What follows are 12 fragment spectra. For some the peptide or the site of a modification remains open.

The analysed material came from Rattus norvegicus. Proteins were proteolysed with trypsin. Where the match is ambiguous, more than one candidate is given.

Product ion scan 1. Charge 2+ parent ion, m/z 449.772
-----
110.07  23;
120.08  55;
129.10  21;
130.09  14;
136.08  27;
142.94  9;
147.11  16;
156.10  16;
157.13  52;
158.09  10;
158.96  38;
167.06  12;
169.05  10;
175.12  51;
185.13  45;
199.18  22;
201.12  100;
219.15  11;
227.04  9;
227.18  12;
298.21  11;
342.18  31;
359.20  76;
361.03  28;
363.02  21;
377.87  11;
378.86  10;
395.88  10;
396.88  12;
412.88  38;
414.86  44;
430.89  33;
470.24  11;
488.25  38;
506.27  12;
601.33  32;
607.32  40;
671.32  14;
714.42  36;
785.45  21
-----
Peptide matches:
#1 LALIQ[Deamidated]PSR: 99%
Elemental formula: C40H71N11O12; Measured neutral mass: 897.529 Da; Order not fixed by the main ion series: P6-S7
Peak annotations: {"175.12": "y1+", "359.20": "y3+", "488.25": "y4+", "601.33": "y5+", "714.42": "y6+", "785.45": "y7+", "185.13": "b2+", "298.21": "b3+", "158.09": "y1-NH3+", "342.18": "y3-NH3+", "470.24": "y4-H2O+", "157.13": "a2+"}

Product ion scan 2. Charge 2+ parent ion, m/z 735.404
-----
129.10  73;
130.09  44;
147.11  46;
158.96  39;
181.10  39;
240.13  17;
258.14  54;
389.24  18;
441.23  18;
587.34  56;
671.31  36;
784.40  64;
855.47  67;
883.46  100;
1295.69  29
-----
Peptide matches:
#1 RQQEQ[Deamidated]LVPTLEK: 40%
#2 RQQ[Deamidated]EQLVPTLEK: 25%
#3 RQ[Deamidated]QEQLVPTLEK: 25%
Positional isomers that this scan does not fully resolve.
Measured neutral mass: 1468.793 Da
Peak annotations for the first candidate: {"147.11": "y1+", "389.24": "y3+", "587.34": "y5+", "671.31": "b5+", "784.40": "b6+", "883.46": "b7+", "129.10": "y1-H2O+", "130.09": "y1-NH3+", "258.14": "y2-H2O+", "1295.69": "y11-H2O+", "855.47": "a7+", "441.23": "internal-PTLE"}

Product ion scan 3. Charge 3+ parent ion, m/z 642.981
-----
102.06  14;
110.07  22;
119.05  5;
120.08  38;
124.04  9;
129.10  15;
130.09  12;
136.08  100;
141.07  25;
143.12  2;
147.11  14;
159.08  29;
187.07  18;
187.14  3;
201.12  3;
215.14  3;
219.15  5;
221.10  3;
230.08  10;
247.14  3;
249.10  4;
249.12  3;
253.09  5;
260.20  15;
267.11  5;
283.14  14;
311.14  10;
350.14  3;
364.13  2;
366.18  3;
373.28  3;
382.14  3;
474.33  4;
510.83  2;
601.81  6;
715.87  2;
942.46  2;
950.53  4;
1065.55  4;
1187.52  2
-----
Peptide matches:
#1 GEYFVEHDGGNTFTILK: 99%
Elemental formula: C88H127N21O28; Measured neutral mass: 1925.921 Da; Order not fixed by the main ion series: G1-E2, V5-E6, G9-F13
Peak annotations: {"147.11": "y1+", "260.20": "y2+", "373.28": "y3+", "187.14": "y3++", "474.33": "y4+", "950.53": "y9+", "1065.55": "y10+", "601.81": "y11++", "715.87": "y13++", "187.07": "b2+", "350.14": "b3+", "129.10": "y1-H2O+", "130.09": "y1-NH3+", "159.08": "a2+", "215.14": "internal-TI", "219.15": "internal-FV-CO", "230.08": "internal-DGG", "247.14": "internal-FV", "249.10": "internal-EH-H2O", "249.12": "internal-TF", "253.09": "internal-HD", "267.11": "internal-EH", "283.14": "internal-YF-CO", "311.14": "internal-YF", "364.13": "internal-EHD-H2O", "366.18": "internal-VEH", "382.14": "internal-EHD", "102.06": "immonium E", "110.07": "immonium H", "120.08": "immonium F", "136.08": "immonium Y"}

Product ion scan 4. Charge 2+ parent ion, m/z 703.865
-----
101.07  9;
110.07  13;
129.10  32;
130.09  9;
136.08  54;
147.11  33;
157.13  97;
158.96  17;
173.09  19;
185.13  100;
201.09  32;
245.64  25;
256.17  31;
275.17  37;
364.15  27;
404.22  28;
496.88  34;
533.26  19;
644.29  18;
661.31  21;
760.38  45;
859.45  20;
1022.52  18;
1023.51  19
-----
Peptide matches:
#1 ALAEYVVQQ[Deamidated]EGAK: 98%
Elemental formula: C62H99N15O22; Measured neutral mass: 1405.715 Da; Order not fixed by the main ion series: A1-L2, G11-A12
Peak annotations: {"147.11": "y1+", "275.17": "y3+", "404.22": "y4+", "533.26": "y5+", "661.31": "y6+", "760.38": "y7+", "859.45": "y8+", "1022.52": "y9+", "185.13": "b2+", "256.17": "b3+", "129.10": "y1-H2O+", "130.09": "y1-NH3+", "644.29": "y6-NH3+", "157.13": "a2+", "173.09": "internal-AE-CO", "201.09": "internal-AE", "364.15": "internal-AEY", "101.07": "immonium Q", "136.08": "immonium Y", "1023.51": "y9+ iso1"}

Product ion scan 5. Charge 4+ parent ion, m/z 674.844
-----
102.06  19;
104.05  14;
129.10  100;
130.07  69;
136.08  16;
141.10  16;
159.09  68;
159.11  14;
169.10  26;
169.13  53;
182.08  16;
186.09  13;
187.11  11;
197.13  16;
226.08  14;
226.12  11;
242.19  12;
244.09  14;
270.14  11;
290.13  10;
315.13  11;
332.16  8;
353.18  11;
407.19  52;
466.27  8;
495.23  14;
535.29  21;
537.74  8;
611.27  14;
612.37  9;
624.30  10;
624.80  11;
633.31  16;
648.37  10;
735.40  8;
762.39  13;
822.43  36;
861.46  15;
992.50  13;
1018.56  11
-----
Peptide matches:
#1 DKNHPAVVMWSVANEPVSSLKPAGY: 99%
Elemental formula: C121H186N32O36S; Measured neutral mass: 2695.347 Da; Order not fixed by the main ion series: D1-H4, P5-A6, W10-S11, V12-E15, P16-V17, P22-G24
Peak annotations: {"182.08": "y1+", "407.19": "y4+", "535.29": "y5+", "648.37": "y6+", "735.40": "y7+", "822.43": "y8+", "1018.56": "y10+", "495.23": "b4+", "332.16": "b6++", "762.39": "b7+", "861.46": "b8+", "992.50": "b9+", "633.31": "b11++", "226.12": "b2-H2O+", "624.30": "b11-H2O++", "141.10": "internal-PA-CO", "159.11": "internal-SV-CO", "169.10": "internal-PA", "169.13": "internal-PV-CO", "186.09": "internal-AN", "187.11": "internal-SV", "197.13": "internal-PV", "226.08": "internal-NE-H2O", "242.19": "internal-LK", "244.09": "internal-NE", "315.13": "internal-ANE", "612.37": "internal-PVSSLK", "102.06": "immonium E", "104.05": "immonium M", "136.08": "immonium Y", "159.09": "immonium W", "624.80": "b11-H2O++ iso1"}

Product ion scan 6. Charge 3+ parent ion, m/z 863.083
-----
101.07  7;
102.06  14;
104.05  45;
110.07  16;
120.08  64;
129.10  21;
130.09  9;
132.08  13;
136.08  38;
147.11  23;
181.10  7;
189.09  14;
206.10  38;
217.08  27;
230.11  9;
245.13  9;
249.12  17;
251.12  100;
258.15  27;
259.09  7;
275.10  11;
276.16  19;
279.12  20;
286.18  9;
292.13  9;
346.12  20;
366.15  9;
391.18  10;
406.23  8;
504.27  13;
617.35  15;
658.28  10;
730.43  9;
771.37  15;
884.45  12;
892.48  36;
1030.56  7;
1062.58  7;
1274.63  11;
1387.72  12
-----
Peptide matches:
#1 MFSEEYQTALLEN[Deamidated]YHLILDEK: 95%
Elemental formula: C117H175N25O39S; Measured neutral mass: 2586.227 Da; Order not fixed by the main ion series: M1-F2, E4-L10, E12-N13, Y14-H15
Peak annotations: {"147.11": "y1+", "276.16": "y2+", "391.18": "y3+", "504.27": "y4+", "617.35": "y5+", "730.43": "y6+", "1030.56": "y8+", "1274.63": "y10+", "1387.72": "y11+", "279.12": "b2+", "366.15": "b3+", "129.10": "y1-H2O+", "130.09": "y1-NH3+", "258.15": "y2-H2O+", "251.12": "a2+", "189.09": "internal-SE-CO", "217.08": "internal-SE", "230.11": "internal-QT", "259.09": "internal-EE", "286.18": "internal-TAL", "292.13": "internal-YQ", "346.12": "internal-SEE", "101.07": "immonium Q", "102.06": "immonium E", "104.05": "immonium M", "110.07": "immonium H", "120.08": "immonium F", "136.08": "immonium Y"}

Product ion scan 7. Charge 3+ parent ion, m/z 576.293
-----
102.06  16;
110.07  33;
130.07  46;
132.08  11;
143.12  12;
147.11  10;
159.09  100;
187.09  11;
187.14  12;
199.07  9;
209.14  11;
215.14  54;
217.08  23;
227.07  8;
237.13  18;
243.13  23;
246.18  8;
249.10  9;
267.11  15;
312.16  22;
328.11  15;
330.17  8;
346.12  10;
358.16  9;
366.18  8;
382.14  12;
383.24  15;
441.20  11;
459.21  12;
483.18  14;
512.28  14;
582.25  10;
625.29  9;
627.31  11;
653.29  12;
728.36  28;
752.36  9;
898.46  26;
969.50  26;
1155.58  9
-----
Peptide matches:
#1 LEDTLWAGLTDQ[Deamidated]HVK: 99%
Elemental formula: C77H119N19O26; Measured neutral mass: 1725.857 Da; Order not fixed by the main ion series: L1-E2, G8-L9
Peak annotations: {"147.11": "y1+", "246.18": "y2+", "383.24": "y3+", "512.28": "y4+", "627.31": "y5+", "728.36": "y6+", "898.46": "y8+", "969.50": "y9+", "1155.58": "y10+", "243.13": "b2+", "358.16": "b3+", "459.21": "b4+", "441.20": "b4-H2O+", "215.14": "a2+", "330.17": "a3+", "199.07": "internal-DT-H2O", "209.14": "internal-HV-CO", "217.08": "internal-DT", "237.13": "internal-HV", "267.11": "internal-Q[Deamidated]H", "328.11": "internal-EDT-H2O", "346.12": "internal-EDT", "366.18": "internal-Q[Deamidated]HV", "382.14": "internal-DQ[Deamidated]H", "483.18": "internal-TDQ[Deamidated]H", "102.06": "immonium E", "110.07": "immonium H", "159.09": "immonium W"}

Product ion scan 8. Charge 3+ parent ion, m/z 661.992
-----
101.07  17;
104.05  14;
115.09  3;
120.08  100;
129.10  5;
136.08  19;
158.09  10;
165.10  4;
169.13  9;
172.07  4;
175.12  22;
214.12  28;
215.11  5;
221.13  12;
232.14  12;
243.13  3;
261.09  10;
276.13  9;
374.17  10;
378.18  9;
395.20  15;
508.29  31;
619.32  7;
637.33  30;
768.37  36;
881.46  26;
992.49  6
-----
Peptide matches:
#1 VNVNNGETFQLMELYGR: 99%
Elemental formula: C86H134N24O28S; Measured neutral mass: 1982.954 Da; Order not fixed by the main ion series: V1-N2, V3-Q10
Peak annotations: {"175.12": "y1+", "232.14": "y2+", "395.20": "y3+", "508.29": "y4+", "637.33": "y5+", "768.37": "y6+", "881.46": "y7+", "214.12": "b2+", "158.09": "y1-NH3+", "215.11": "y2-NH3+", "378.18": "y3-NH3+", "619.32": "y5-H2O+", "992.49": "y8-NH3+", "172.07": "internal-NG", "243.13": "internal-EL", "261.09": "internal-ME", "276.13": "internal-FQ", "374.17": "internal-LME", "101.07": "immonium Q", "104.05": "immonium M", "120.08": "immonium F", "136.08": "immonium Y"}

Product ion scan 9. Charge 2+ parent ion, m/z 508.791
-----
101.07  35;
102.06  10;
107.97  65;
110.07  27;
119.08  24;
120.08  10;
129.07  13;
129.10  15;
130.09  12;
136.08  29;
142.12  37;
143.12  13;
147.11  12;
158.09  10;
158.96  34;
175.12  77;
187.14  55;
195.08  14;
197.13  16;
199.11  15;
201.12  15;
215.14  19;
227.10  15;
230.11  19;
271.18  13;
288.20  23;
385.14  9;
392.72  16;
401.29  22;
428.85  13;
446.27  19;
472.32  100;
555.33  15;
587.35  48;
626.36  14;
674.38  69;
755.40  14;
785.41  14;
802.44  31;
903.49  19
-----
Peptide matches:
#1 ITQSN[Deamidated]AILR: 99%
Elemental formula: C43H77N13O15; Measured neutral mass: 1015.567 Da; Order not fixed by the main ion series: none
Peak annotations: {"175.12": "y1+", "288.20": "y2+", "401.29": "y3+", "472.32": "y4+", "587.35": "y5+", "674.38": "y6+", "802.44": "y7+", "903.49": "y8+", "215.14": "b2+", "158.09": "y1-NH3+", "271.18": "y2-NH3+", "785.41": "y7-NH3+", "392.72": "y7-H2O++", "197.13": "b2-H2O+", "187.14": "a2+", "230.11": "internal-TQ", "101.07": "immonium Q"}

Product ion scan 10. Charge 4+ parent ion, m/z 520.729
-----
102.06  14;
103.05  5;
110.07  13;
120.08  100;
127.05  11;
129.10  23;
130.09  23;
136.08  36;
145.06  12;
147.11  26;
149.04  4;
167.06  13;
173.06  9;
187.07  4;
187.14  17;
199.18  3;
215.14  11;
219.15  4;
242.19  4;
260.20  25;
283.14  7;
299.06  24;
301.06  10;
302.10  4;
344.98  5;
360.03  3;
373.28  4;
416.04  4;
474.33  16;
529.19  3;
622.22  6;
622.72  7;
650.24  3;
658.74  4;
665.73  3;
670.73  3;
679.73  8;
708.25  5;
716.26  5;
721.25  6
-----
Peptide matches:
#1 DGEYFVEHDGGNTFTILK plus a calcium ion in place of two protons (+37.947 Da), site not determined: 40%
Measured neutral mass: 2078.887 Da
Peak annotations: {"147.11": "y1+", "260.20": "y2+", "373.28": "y3+", "187.14": "y3++", "474.33": "y4+", "173.06": "b2+", "302.10": "b3+", "622.72": "b11++", "679.73": "b12++", "129.10": "y1-H2O+", "130.09": "y1-NH3+", "242.19": "y2-H2O+", "670.73": "b12-H2O++", "721.25": "b13-H2O++", "145.06": "a2+", "187.07": "internal-GE", "215.14": "internal-TI", "102.06": "immonium E", "110.07": "immonium H", "120.08": "immonium F", "136.08": "immonium Y"}

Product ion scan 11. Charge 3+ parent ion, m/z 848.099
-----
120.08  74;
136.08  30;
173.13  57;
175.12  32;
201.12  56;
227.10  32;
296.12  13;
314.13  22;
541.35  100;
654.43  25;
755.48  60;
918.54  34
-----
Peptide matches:
#1 SLEVTMTTPESVSDFYTLPVGIR: 90%
Elemental formula: C113H180N26O38S; Measured neutral mass: 2541.275 Da; Order not fixed by the main ion series: S1-L2, E3-F15, P19-I22
Peak annotations: {"175.12": "y1+", "541.35": "y5+", "654.43": "y6+", "755.48": "y7+", "918.54": "y8+", "201.12": "b2+", "173.13": "a2+", "227.10": "internal-PE", "296.12": "internal-PES-H2O", "314.13": "internal-PES", "120.08": "immonium F", "136.08": "immonium Y"}

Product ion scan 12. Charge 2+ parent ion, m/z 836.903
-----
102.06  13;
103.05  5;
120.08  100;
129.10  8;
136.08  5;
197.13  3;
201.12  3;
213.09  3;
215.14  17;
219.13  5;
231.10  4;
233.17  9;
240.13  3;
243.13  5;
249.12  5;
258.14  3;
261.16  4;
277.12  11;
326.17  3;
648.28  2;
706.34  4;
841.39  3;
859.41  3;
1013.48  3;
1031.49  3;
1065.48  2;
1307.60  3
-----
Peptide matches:
#1 ELTEEKETAFEFLS: 90%
Elemental formula: C75H113N15O28; Measured neutral mass: 1671.791 Da; Order not fixed by the main ion series: E1-L2, T3-E7, T8-A9, F10-E11, L13-S14
Peak annotations: {"219.13": "y2+", "243.13": "b2+", "859.41": "b7+", "1031.49": "b9+", "1307.60": "b11+", "201.12": "y2-H2O+", "326.17": "b3-H2O+", "841.39": "b7-H2O+", "1013.48": "b9-H2O+", "102.06": "a1+", "215.14": "a2+", "213.09": "internal-TE-H2O", "231.10": "internal-TE", "233.17": "internal-FL-CO", "240.13": "internal-EK-H2O", "249.12": "internal-FE-CO", "258.14": "internal-EK", "261.16": "internal-FL", "277.12": "internal-FE", "120.08": "immonium F"}